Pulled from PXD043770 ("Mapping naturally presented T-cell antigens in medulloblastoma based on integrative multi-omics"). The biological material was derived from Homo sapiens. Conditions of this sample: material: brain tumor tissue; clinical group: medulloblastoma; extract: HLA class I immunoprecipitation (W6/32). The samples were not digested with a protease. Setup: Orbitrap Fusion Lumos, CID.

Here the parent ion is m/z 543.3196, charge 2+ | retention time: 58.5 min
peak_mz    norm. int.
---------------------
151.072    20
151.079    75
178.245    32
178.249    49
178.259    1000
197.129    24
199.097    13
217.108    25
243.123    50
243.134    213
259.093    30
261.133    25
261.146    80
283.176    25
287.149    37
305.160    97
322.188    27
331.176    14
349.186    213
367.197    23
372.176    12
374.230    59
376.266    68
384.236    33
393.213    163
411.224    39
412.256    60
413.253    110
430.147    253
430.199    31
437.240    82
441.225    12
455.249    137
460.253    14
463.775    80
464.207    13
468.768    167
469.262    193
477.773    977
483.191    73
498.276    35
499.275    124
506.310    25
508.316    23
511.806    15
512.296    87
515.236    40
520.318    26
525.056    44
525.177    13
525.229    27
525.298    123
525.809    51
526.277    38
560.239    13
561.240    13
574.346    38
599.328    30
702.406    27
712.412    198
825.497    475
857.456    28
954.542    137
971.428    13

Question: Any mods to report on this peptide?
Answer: No.

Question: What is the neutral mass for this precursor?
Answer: 1084.625 Da [(m/z − 1.00728) × 2].

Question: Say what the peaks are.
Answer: 261.15 y2 +EL, 374.23 y3 +L, 574.35 y5 +SL, 702.41 y6 +Q, 384.24 b3 +RQV, 512.30 b4 +Q, 599.33 b5 +S, 712.41 b6 +L, 825.50 b7 +L, 413.25 b7++, 954.54 b8 +E, 477.77 b8++, 243.13 y2-H2O, 468.77 b8-H2O++, 469.26 b8-NH3++

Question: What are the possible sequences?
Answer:
1) RQVQSLLEL - firm

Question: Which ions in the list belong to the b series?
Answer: b3, b4, b5, b6, b7 and b8.

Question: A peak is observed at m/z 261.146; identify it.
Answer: That's y2 at m/z 261.146, in other words the last 2 residues (EL), charge 1+.

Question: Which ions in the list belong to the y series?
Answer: y2, y3, y5 and y6.

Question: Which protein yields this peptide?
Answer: 1-phosphatidylinositol 4,5-bisphosphate phosphodiesterase beta-3 (PLCB3, Q01970), residues 1037 to 1045.